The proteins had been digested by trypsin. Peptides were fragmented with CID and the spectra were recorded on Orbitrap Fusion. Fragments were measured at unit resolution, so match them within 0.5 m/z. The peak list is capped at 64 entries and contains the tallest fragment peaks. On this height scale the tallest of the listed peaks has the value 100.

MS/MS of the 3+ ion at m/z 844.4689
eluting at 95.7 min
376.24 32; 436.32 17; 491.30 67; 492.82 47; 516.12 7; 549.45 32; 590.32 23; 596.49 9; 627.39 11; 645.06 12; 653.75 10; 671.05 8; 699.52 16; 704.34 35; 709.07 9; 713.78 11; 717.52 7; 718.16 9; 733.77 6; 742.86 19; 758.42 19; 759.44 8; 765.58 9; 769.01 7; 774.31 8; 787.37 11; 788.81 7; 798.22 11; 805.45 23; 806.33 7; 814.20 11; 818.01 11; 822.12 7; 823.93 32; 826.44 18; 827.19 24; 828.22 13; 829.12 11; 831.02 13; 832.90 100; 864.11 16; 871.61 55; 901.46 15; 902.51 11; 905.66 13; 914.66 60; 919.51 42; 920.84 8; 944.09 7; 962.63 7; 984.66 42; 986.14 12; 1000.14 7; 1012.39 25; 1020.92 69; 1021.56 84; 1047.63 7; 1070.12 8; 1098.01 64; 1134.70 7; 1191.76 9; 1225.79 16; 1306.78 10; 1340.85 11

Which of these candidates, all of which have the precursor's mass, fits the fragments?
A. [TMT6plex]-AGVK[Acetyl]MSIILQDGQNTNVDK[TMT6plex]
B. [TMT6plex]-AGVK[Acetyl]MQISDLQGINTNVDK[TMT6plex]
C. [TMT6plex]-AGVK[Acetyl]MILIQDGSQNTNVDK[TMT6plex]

C: [TMT6plex]-AGVK[Acetyl]MILIQDGSQNTNVDK[TMT6plex]. How many b and y ions match? 14 for A, 12 for B and 31 for C.

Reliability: 0.99
Peak annotations:
376.24,y(1)
491.30,y(2)
590.32,y(3)
704.34,y(4)
805.45,y(5)
919.51,y(6)
1047.63,y(7)
1134.70,y(8)
1191.76,y(9)
596.49,y(9)++
1306.78,y(10)
653.75,y(10)++
718.16,y(11)++
774.31,y(12)++
831.02,y(13)++
627.39,b(4)
758.42,b(5)
871.61,b(6)
436.32,b(6)++
984.66,b(7)
492.82,b(7)++
549.45,b(8)++
1225.79,b(9)
1340.85,b(10)
671.05,b(10)++
699.52,b(11)++
742.86,b(12)++
864.11,b(14)++
914.66,b(15)++
1020.92,b(17)++
787.37,y(5)-H2O
901.46,y(6)-H2O
645.06,y(10)-H2O++
709.07,y(11)-H2O++
765.58,y(12)-H2O++
822.12,y(13)-H2O++
944.09,y(15)-H2O++
905.66,b(15)-H2O++
962.63,b(16)-H2O++
759.44,b(5) 13C
806.33,y(5) 13C